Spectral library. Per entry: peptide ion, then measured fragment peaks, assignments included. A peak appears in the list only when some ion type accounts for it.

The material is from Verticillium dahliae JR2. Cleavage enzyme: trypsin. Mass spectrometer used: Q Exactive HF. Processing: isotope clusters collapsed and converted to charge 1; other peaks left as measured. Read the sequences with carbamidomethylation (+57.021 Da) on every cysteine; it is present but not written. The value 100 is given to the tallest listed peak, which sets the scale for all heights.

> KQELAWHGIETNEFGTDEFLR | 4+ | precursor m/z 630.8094
{175.119, 13.4} y1;
{216.098, 2.8} int TN;
{217.082, 2.8} int TD;
{226.082, 4.4} int NE-H2O;
{239.150, 2.2} b2-H2O;
{240.134, 5.2} b2-NH3;
{244.093, 2.5} int NE;
{257.161, 2.1} b2;
{271.177, 1.9} y2-NH3;
{288.202, 6.8} y2;
{435.272, 21.4} y3;
{546.303, 2.7} y4-H2O;
{564.313, 40.2} y4;
{570.321, 5.0} b5;
{638.331, 14.1} b11-H2O 2+;
{647.337, 11.1} b11 2+;
{679.343, 46.5} y5;
{780.389, 18.6} y6;
{819.400, 57.0} y7-H2O;
{837.410, 100.0} y7;
{893.465, 3.8} b7;
{950.485, 16.8} b8;
{966.464, 7.1} y8-H2O;
{984.479, 23.8} y8;
{1063.567, 19.6} b9;
{1192.611, 24.5} b10;
{1407.703, 34.8} b12;
{1508.749, 10.0} a13;
{1518.735, 10.9} b13-H2O;
{1536.746, 49.7} b13
How sure: confident, 99%

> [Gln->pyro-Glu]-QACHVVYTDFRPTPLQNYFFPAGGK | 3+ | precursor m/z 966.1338
{204.134, 8.5} y2;
{226.119, 4.2} int PAG;
{237.134, 3.3} int HV;
{261.156, 25.8} y3;
{283.141, 5.2} int PAGG;
{332.194, 6.9} y4;
{429.246, 96.8} y5;
{452.171, 31.1} a4;
{480.166, 73.9} b4;
{551.239, 34.5} a5;
{576.314, 20.8} y6;
{579.234, 71.0} b5;
{650.311, 4.8} a6;
{678.303, 52.4} b6;
{723.382, 7.7} y7;
{813.375, 3.8} a7;
{841.364, 11.2} b7;
{886.454, 2.9} y8;
{1000.487, 4.5} y9;
{1057.439, 28.8} b9;
{1159.591, 31.3} y20 2+;
{1209.125, 11.9} y21 2+;
{1318.627, 4.1} b22 2+;
{1338.675, 8.6} y12;
{1360.607, 10.4} b11;
{1536.797, 3.6} y14;
{1839.954, 100.0} y16;
{1896.910, 7.8} b16;
{2010.947, 23.5} b17;
{2056.023, 21.0} y18;
{2146.012, 7.5} a18;
{2174.018, 29.6} b18;
{2219.095, 50.8} y19;
{2293.096, 8.1} a19;
{2321.071, 31.4} b19;
{2468.155, 18.8} b20;
{2554.305, 6.5} y22
How sure: confident, 99%

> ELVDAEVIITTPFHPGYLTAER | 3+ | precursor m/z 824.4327
{175.120, 5.4} y1;
{185.165, 3.5} int LV-CO;
{187.071, 5.3} int DA;
{199.180, 5.2} int II-CO;
{201.088, 5.5} int AE;
{201.122, 3.2} int EV-CO;
{213.160, 4.3} int LV;
{215.104, 7.4} int VD;
{215.139, 38.6} a2;
{225.124, 6.4} b2-H2O;
{227.175, 3.1} int II;
{229.118, 4.4} int EV;
{243.134, 27.3} b2;
{286.140, 5.0} int VDA;
{300.155, 7.3} int AEV;
{316.114, 18.8} int DAE;
{324.192, 8.1} b3-H2O;
{342.203, 8.0} b3;
{382.188, 8.6} int PFH;
{413.241, 3.7} int AEVI;
{415.182, 20.9} int VDAE;
{439.218, 16.0} b4-H2O;
{476.245, 3.1} y4;
{483.238, 4.2} int TPFH;
{500.272, 2.8} a5;
{510.255, 10.9} b5-H2O;
{528.266, 12.8} b5;
{589.331, 2.7} y5;
{639.294, 9.3} b6-H2O;
{657.310, 8.2} b6;
{738.368, 4.1} b7-H2O;
{756.375, 4.8} b7;
{809.420, 3.6} y7;
{906.469, 73.4} y8;
{907.998, 4.9} y16 2+;
{972.509, 5.1} y17 2+;
{1025.511, 3.5} y9-H2O;
{1043.528, 19.6} y9;
{1065.554, 3.2} y19 2+;
{1190.590, 5.2} y10;
{1287.648, 100.0} y11;
{1388.694, 28.2} y12;
{1489.742, 39.5} y13;
{1602.830, 36.7} y14;
{1715.912, 30.6} y15;
{2229.141, 5.6} y20
How sure: confident, 99%

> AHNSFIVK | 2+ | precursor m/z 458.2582
{72.081, 39.7} imm. V;
{84.081, 28.0} imm. K-NH3;
{86.097, 87.4} imm. L/I;
{110.072, 27.4} imm. H;
{120.081, 12.2} imm. F;
{129.102, 50.8} y1-H2O;
{130.087, 49.6} y1-NH3;
{147.113, 71.3} y1;
{181.108, 31.5} a2;
{209.104, 100.0} b2;
{228.171, 3.5} y2-H2O;
{246.181, 34.0} y2;
{305.136, 2.8} b3-H2O;
{323.147, 9.9} b3;
{348.192, 4.0} int SFI;
{349.151, 28.2} int NSF;
{359.266, 6.2} y3;
{410.178, 4.1} b4;
{462.236, 10.5} int NSFI;
{486.212, 3.2} int HNSF;
{529.250, 8.8} a5;
{539.234, 13.0} b5-H2O;
{557.245, 27.6} b5;
{593.368, 4.3} y5;
{653.313, 3.5} b6-NH3;
{670.328, 21.9} b6;
{707.410, 38.3} y6;
{844.461, 18.2} y7;
{915.508, 8.4} precursor
How sure: confident, 99%

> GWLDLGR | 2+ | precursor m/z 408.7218
{86.097, 37.7} imm. L/I;
{112.088, 2.1} imm. R-NH3;
{158.093, 3.1} y1-NH3;
{159.092, 10.0} imm. W;
{175.119, 20.6} y1;
{215.113, 9.7} y2-NH3;
{216.113, 97.4} a2;
{229.117, 3.3} int LD;
{232.140, 9.1} y2;
{244.108, 98.9} b2;
{328.197, 4.5} y3-NH3;
{345.224, 93.4} y3;
{443.224, 2.3} y4-NH3;
{460.252, 65.4} y4;
{573.336, 100.0} y5
How sure: confident, 99%

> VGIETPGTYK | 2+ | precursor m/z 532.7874
{127.087, 6.2} int PG-CO;
{129.102, 86.4} a2;
{130.087, 25.0} y1-NH3;
{136.076, 35.8} imm. Y;
{143.118, 32.9} int GI-CO;
{147.113, 50.2} y1;
{155.082, 12.7} int PG;
{157.097, 18.6} b2;
{171.113, 18.8} int GI;
{215.139, 20.2} int IE-CO;
{243.134, 18.7} int IE;
{270.181, 14.3} b3;
{310.176, 12.3} y2;
{468.242, 5.3} y4;
{547.293, 13.3} y5-H2O;
{565.297, 100.0} y5;
{648.340, 5.5} y6-H2O;
{666.344, 60.3} y6;
{777.381, 21.6} y7-H2O;
{795.390, 70.1} y7;
{965.493, 89.2} y9
How sure: confident, 99%